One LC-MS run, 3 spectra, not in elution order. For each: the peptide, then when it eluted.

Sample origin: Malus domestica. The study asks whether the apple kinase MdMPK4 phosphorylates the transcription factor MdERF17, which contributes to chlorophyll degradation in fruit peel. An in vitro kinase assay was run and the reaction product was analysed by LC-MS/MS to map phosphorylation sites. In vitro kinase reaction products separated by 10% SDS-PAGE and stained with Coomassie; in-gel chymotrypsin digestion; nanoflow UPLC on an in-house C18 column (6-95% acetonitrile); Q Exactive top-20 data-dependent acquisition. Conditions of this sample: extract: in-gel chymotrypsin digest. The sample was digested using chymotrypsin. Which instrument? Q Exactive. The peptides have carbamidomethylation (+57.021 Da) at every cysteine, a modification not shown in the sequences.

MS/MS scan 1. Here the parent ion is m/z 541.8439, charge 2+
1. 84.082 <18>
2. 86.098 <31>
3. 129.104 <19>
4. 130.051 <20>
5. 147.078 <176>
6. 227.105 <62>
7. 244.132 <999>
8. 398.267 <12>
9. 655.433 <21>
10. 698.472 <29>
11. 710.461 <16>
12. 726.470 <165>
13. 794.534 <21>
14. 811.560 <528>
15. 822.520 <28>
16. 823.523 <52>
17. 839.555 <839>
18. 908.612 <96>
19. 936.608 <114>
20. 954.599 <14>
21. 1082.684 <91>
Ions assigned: 84.08 -> Imm-K-NH3, 86.10 -> Imm-L/I, 130.05 -> y(1)-NH3, 147.08 -> y(1), 227.11 -> y(2)-NH3, 244.13 -> y(2), 655.43 -> b(5), 698.47 -> a(6), 726.47 -> b(6), 811.56 -> a(7), 822.52 -> b(7)-NH3, 839.56 -> b(7), 908.61 -> a(8), 936.61 -> b(8), 1082.68 -> prec
Candidate: KKRIEAIPQ
ID confidence: near certain, 99%
RT (min): 16.8

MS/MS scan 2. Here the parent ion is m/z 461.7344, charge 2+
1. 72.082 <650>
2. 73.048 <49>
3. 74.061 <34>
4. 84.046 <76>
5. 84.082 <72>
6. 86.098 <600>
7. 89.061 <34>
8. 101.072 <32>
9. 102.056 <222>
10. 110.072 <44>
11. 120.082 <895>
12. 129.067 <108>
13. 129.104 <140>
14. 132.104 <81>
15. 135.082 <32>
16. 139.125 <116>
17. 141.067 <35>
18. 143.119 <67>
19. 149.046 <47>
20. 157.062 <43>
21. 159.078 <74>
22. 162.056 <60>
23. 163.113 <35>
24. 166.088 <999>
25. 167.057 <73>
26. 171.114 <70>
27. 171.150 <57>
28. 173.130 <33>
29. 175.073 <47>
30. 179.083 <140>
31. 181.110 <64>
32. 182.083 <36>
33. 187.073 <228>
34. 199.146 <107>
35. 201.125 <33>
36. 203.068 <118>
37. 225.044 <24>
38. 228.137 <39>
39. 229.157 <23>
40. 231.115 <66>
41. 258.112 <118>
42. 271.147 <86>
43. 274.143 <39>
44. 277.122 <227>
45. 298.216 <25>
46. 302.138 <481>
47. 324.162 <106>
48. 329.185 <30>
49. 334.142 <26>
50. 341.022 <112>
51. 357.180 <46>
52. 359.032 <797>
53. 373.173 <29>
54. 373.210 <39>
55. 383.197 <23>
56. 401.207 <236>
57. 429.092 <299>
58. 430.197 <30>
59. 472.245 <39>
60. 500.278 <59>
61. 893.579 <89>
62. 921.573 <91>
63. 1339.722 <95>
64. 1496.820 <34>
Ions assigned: 72.08 -> Imm-V, 84.05 -> Imm-E-H2O, 101.07 -> int AG-CO, 102.06 -> Imm-E, 120.08 -> Imm-F, 129.07 -> int AG, 143.12 -> int VA-CO, 159.08 -> int GE-CO, 166.09 -> y(1), 171.11 -> int VA, 171.15 -> int VV-CO, 175.07 -> a(2), 187.07 -> int GE, 199.15 -> int VV, 203.07 -> b(2), 228.14 -> int VAG, 258.11 -> int AGE, 274.14 -> a(3), 277.12 -> y(2)-H2O, 298.22 -> int VVV, 302.14 -> b(3), 334.14 -> y(3)-H2O, 357.18 -> int VAGE, 373.21 -> a(4), 383.20 -> b(4)-H2O, 401.21 -> b(4), 500.28 -> b(5)
Candidate: SDVVVAGEF
ID confidence: near certain, 99%
RT (min): 40.2

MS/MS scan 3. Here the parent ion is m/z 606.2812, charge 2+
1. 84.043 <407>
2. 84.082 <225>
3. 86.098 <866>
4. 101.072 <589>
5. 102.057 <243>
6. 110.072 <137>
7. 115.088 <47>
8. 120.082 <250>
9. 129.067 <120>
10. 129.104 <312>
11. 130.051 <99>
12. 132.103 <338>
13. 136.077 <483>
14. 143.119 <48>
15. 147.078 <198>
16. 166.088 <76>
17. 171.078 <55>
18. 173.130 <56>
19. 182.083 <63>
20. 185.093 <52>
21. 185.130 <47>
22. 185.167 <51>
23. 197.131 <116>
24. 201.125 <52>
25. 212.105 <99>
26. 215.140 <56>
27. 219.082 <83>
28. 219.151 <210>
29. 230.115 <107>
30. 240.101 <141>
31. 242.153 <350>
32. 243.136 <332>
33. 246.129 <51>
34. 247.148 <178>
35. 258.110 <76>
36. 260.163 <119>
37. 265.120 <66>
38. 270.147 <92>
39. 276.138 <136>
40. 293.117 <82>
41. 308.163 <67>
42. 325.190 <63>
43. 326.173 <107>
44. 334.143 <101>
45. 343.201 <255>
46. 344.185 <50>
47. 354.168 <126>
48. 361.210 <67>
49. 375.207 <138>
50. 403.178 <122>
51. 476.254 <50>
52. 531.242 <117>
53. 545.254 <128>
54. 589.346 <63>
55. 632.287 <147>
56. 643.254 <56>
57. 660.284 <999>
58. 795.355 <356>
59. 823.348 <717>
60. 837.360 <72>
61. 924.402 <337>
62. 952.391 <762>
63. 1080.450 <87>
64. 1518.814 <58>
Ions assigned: 86.10 -> Imm-L/I, 101.07 -> Imm-Q, 102.06 -> Imm-E, 132.10 -> y(1), 136.08 -> Imm-Y, 219.08 -> a(2), 230.12 -> int QE-CO, 240.10 -> int QE-H2O, 242.15 -> y(2)-H2O, 243.14 -> y(2)-NH3, 258.11 -> int QE, 260.16 -> y(2), 265.12 -> int EY-CO, 293.12 -> int EY, 403.18 -> b(3), 531.24 -> b(4), 545.25 -> int MRQE, 632.29 -> a(5), 643.25 -> b(5)-NH3, 660.28 -> b(5), 795.36 -> a(6), 823.35 -> b(6), 924.40 -> a(7), 952.39 -> b(7), 1080.45 -> b(8)
Candidate: DMRQEYEQL
ID confidence: near certain, 99%
RT (min): 34.3